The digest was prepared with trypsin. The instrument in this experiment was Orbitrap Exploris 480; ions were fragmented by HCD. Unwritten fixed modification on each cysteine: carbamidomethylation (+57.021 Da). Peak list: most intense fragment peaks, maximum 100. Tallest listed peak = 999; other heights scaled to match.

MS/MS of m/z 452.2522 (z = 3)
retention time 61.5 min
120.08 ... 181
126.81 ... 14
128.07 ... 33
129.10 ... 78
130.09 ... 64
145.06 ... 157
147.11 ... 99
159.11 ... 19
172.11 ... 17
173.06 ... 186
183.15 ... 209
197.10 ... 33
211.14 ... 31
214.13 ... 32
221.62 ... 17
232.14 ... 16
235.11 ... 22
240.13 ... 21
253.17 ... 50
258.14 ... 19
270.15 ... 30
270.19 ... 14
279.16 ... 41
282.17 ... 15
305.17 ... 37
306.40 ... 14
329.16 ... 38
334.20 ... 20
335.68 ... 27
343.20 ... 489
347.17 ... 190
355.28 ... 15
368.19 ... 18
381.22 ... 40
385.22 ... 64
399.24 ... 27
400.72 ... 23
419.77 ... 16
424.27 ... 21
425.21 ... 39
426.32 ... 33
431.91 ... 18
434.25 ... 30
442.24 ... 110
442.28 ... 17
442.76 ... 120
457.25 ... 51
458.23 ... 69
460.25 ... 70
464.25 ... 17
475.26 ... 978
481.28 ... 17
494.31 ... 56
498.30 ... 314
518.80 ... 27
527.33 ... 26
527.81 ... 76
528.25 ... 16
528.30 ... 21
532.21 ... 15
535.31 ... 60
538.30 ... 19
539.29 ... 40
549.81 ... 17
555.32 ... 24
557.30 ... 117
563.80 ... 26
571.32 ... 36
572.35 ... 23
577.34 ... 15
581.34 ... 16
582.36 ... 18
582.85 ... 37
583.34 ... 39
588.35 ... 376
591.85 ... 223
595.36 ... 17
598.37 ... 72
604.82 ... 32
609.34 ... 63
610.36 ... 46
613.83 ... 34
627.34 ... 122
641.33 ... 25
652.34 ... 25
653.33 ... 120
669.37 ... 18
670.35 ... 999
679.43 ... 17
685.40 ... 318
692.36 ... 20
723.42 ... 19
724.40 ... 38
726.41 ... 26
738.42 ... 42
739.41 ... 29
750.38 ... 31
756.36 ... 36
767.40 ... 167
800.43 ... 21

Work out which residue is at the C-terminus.
The residue is lysine (K).

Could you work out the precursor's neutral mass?
1353.735 Da, the result of (m/z minus 1.00728) times 3.

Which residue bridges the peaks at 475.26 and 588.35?
Delta = 113.09; match: leucine or isoleucine (L/I) (residue mass 113.08).

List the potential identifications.
(carb)-ELRLDPIGRDK
ID confidence: 90%

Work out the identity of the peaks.
mz,ion
147.11,y1
475.26,y4
588.35,y5
685.40,y6
343.20,y6²⁺
800.43,y7
400.72,y7²⁺
535.31,y9²⁺
591.85,y10²⁺
173.06,b1
442.24,b3
221.62,b3²⁺
555.32,b4
670.35,b5
335.68,b5²⁺
767.40,b6
604.82,b10²⁺
129.10,y1-H2O
130.09,y1-NH3
457.25,y4-H2O
458.23,y4-NH3
571.32,y5-NH3
334.20,y6-H2O²⁺
582.85,y10-H2O²⁺
583.34,y10-NH3²⁺
425.21,b3-NH3
538.30,b4-NH3
652.34,b5-H2O
653.33,b5-NH3
750.38,b6-NH3
460.25,b8-H2O²⁺
145.06,a1
258.14,a2
527.33,a4
739.41,a6
183.15,internal PI-CO
211.14,internal PI
214.13,internal GR
270.19,internal LR
329.16,internal GRD
385.22,internal RLD
424.27,internal PIGR
498.30,internal LRLD
539.29,internal PIGRD

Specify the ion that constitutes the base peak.
m/z 670.35 = b5; the first 5 residues (ELRLD), charge 1+.

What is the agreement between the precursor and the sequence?
The calculated m/z comes out at 452.2528, for an error of -1.2 ppm.

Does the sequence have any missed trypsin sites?
2, C-terminal to R3 and R9.

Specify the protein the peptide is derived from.
Remodeling and spacing factor 1-like (LOC113497447, A0A7E5VXF6), residues 135 to 145.